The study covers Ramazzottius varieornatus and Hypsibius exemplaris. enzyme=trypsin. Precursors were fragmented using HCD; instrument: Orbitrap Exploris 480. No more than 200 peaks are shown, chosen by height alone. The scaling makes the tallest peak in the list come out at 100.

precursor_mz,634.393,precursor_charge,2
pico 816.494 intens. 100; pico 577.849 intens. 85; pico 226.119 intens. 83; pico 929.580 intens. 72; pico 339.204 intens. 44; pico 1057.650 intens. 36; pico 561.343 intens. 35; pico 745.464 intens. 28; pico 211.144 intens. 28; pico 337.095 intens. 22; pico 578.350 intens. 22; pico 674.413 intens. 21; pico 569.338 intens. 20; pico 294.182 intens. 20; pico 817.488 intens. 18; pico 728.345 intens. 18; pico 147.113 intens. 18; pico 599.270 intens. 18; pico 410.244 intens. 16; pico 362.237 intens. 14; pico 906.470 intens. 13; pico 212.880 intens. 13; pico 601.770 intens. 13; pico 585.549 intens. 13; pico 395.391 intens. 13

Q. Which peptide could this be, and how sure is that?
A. IPQIAALGPLFK
Posterior probability: 0.99
Alternative assignments: none

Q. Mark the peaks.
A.
mz,ion
147.113,y1+
294.182,y2+
561.343,y5+
674.413,y6+
745.464,y7+
816.494,y8+
929.580,y9+
1057.650,y10+
577.849,y11++
211.144,b2+
339.204,b3+
569.338,y11-NH3++
226.119,int(PQ)
578.350,y11++ iso1